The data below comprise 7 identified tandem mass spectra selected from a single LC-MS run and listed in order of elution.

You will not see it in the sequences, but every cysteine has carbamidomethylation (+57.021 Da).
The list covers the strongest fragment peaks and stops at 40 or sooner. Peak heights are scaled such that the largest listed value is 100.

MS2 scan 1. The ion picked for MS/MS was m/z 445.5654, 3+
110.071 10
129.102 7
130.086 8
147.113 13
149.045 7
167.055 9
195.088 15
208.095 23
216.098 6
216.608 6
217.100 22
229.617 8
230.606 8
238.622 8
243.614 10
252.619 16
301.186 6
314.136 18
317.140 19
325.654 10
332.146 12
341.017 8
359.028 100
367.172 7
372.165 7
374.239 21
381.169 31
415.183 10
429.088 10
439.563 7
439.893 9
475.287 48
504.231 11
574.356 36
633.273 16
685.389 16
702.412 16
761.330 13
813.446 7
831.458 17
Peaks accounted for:
147.11: y1+ +K
374.24: y4+ +GGI
475.29: y5+ +T
574.36: y6+ +V
702.41: y7+ +Q
831.46: y8+ +E
195.09: b2+ +HG
332.15: b3+ +H
217.10: b4++ +T
504.23: b5+ +A
252.62: b5++
633.27: b6+ +E
317.14: b6++
761.33: b7+ +Q
381.17: b7++
129.10: y1-H2O+
130.09: y1-NH3+
685.39: y7-NH3+
813.45: y8-H2O+
314.14: b3-H2O+
415.18: b4-H2O+
208.10: b4-H2O++
243.61: b5-H2O++
372.17: b7-H2O++
439.56: precursor-H2O+++
439.89: precursor-NH3+++
216.10: internal TGG
367.17: internal GHTA
110.07: imm. H
Possible peptides: {"HGHTAEQVTGGIK": "99%"}
Modifications: none
Cleavages seen: 9 of 12
From protein: Platelet-activating factor acetylhydrolase IB subunit alpha1 (PAFAH1B3, Q15102)
Observed mass: 1333.674 Da

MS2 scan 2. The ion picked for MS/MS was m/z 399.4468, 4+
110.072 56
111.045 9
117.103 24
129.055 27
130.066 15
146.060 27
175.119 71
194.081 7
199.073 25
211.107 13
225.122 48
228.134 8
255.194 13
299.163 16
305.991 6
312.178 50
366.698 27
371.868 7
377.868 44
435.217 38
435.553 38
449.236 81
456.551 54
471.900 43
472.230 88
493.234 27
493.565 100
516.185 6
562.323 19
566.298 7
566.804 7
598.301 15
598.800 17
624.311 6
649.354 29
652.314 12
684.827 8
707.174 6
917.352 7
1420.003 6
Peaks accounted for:
175.12: y1+ +R
312.18: y2+ +H
449.24: y3+ +H
225.12: y3++
562.32: y4+ +L
649.35: y5+ +S
598.30: y9++
456.55: y11+++ +GD
228.13: b2+ +VQ
566.30: y9-CH4SO++
211.11: b2-NH3+
110.07: imm. H
566.80: y9-CH4SO++ isotope
598.80: y9++ isotope
Possible peptides: {"VQGDGRWM(ox)SLHHR": "99%"}
Modifications: oxidation on M8
Cleavages seen: 7 of 12
From protein: Platelet-activating factor acetylhydrolase IB subunit alpha1 (PAFAH1B3, Q15102)
Observed mass: 1593.758 Da

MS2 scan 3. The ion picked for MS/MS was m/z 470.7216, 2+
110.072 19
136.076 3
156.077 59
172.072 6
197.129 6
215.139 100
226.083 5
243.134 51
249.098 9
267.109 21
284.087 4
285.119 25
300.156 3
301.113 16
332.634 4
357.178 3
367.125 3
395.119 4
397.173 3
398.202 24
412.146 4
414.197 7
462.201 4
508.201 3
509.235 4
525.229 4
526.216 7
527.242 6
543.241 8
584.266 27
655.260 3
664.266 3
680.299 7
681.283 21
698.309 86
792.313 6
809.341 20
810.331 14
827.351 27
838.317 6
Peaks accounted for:
156.08: y1+ +H
285.12: y2+ +E
398.20: y3+ +L
527.24: y4+ +E
584.27: y5+ +G
698.31: y6+ +N
827.35: y7+ +E
243.13: b2+ +LE
357.18: b3+ +N
414.20: b4+ +G
543.24: b5+ +E
267.11: y2-H2O+
509.24: y4-H2O+
680.30: y6-H2O+
681.28: y6-NH3+
809.34: y7-H2O+
810.33: y7-NH3+
397.17: b4-NH3+
525.23: b5-H2O+
526.22: b5-NH3+
215.14: a2+
172.07: internal NG
300.16: internal GEL
301.11: internal ENG
110.07: imm. H
Possible peptides: {"LENGELEH": "99%"}
Modifications: none
Cleavages seen: 7 of 7
From protein: Platelet-activating factor acetylhydrolase IB subunit alpha1 (PAFAH1B3, Q15102)
Observed mass: 939.429 Da

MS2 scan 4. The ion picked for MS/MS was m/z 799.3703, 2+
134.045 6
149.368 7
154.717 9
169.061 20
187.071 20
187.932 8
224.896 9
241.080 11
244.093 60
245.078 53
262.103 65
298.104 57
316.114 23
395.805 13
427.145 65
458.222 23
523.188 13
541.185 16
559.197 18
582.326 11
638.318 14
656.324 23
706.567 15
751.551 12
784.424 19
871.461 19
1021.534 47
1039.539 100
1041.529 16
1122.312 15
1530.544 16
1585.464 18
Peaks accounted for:
134.05: y1+ +D
262.10: y2+ +Q
458.22: y4+ +PV
656.32: y6+ +PT
784.42: y7+ +K
1039.54: y10+ +PAS
187.07: b2+ +(ac)-SG
316.11: b3+ +E
559.20: b5+ +EN
244.09: y2-H2O+
245.08: y2-NH3+
638.32: y6-H2O+
1021.53: y10-H2O+
169.06: b2-H2O+
298.10: b3-H2O+
427.15: b4-H2O+
541.19: b5-H2O+
582.33: internal PASKPT
Possible peptides: {"(ac)-SGEENPASKPTPVQD": "99%"}
Modifications: acetylation on the N-terminus
Cleavages seen: 8 of 14
From protein: Platelet-activating factor acetylhydrolase IB subunit alpha1 (PAFAH1B3, Q15102)
Observed mass: 1596.726 Da

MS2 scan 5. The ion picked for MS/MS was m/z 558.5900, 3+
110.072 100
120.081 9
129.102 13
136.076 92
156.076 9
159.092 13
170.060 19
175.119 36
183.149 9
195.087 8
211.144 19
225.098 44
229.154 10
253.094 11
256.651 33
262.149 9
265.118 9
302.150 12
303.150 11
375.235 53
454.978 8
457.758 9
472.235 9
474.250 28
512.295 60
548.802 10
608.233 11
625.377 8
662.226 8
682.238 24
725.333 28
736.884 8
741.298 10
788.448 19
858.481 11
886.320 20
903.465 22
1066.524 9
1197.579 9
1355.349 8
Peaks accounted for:
175.12: y1+ +R
262.15: y2+ +S
375.24: y3+ +L
512.30: y4+ +H
256.65: y4++
625.38: y5+ +L
788.45: y6+ +Y
903.47: y7+ +D
1066.52: y8+ +Y
1197.58: y9+ +M
725.33: y11++ +HD
225.10: b2+ +SH
608.23: b5+ +HDM
886.32: b7+ +YD
253.09: internal HD
110.07: imm. H
136.08: imm. Y
Possible peptides: {"SHHDMYDYLHLSR": "99%"}
Modifications: none
Cleavages seen: 10 of 12
From protein: Platelet-activating factor acetylhydrolase IB subunit alpha1 (PAFAH1B3, Q15102)
Observed mass: 1672.748 Da

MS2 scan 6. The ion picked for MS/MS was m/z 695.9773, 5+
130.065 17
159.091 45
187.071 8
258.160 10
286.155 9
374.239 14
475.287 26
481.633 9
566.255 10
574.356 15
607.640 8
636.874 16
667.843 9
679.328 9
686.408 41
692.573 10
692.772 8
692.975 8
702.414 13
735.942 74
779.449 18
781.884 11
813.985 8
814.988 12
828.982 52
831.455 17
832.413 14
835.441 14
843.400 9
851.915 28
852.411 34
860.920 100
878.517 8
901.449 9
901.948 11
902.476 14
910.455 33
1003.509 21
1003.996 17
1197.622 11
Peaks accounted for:
374.24: y4+
475.29: y5+ +T
574.36: y6+ +V
702.41: y7+ +Q
831.46: y8+ +E
1197.62: y12+
667.84: y13++ +H
781.88: y15++ +NN
832.41: y16++ +T
860.92: y17++ +G
910.46: y18++ +V
187.07: b2+ +GE
566.26: b5+ +LEH
835.44: b7+ +IR
636.87: b11++
686.41: b12++ +V
735.94: b13++ +V
828.98: b14++ +W
878.52: b15++ +V
851.92: y17-H2O++
852.41: y17-NH3++
901.45: y18-H2O++
901.95: y18-NH3++
692.57: precursor-NH3^5
258.16: internal VW-CO
286.16: internal VW
159.09: imm. W
692.77: precursor-NH3^5 isotope
692.98: precursor-NH3^5 2nd isotope
Possible peptides: {"GELEHIRPKIVVVWVGTNNHGHTAEQVTGGIK": "99%"}
Modifications: none
Cleavages seen: 17 of 31
From protein: Platelet-activating factor acetylhydrolase IB subunit alpha1 (PAFAH1B3, Q15102)
Observed mass: 3474.850 Da

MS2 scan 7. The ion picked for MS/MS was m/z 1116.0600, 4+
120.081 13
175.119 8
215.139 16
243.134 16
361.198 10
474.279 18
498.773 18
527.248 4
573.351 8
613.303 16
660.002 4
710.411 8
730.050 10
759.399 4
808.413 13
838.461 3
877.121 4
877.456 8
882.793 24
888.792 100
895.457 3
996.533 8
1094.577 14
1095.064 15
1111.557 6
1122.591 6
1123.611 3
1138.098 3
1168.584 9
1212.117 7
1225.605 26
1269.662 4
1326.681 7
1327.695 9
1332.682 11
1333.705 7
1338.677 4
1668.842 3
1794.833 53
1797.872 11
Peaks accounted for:
175.12: y1+ +R
361.20: y2+ +W
474.28: y3+ +L
573.35: y4+ +V
710.41: y5+ +H
838.46: y6+ +Q
996.53: y8+ +GT
498.77: y8++
1111.56: y9+ +D
1168.58: y10+ +G
1225.61: y11+ +G
613.30: y11++
1338.68: y12+ +I
660.00: y18+++
1094.58: y20++ +PL
730.05: y20+++
1138.10: y21++ +S
1332.68: y24++ +ELF
888.79: y24+++
215.14: internal EI-CO
243.13: internal EI
120.08: imm. F
Possible peptides: {"DSLVQLMHQCEIWRELFSPLHALNFGIGGDGTQHVLWR with an M+1 precursor": "85%"}
Modifications: only the fixed ones
Cleavages seen: 15 of 37
From protein: Platelet-activating factor acetylhydrolase IB subunit alpha1 (PAFAH1B3, Q15102)
Observed mass: 4460.211 Da (M+1 peak)

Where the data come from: The sample analysed here came from Homo sapiens. Fragmentation mode: HCD.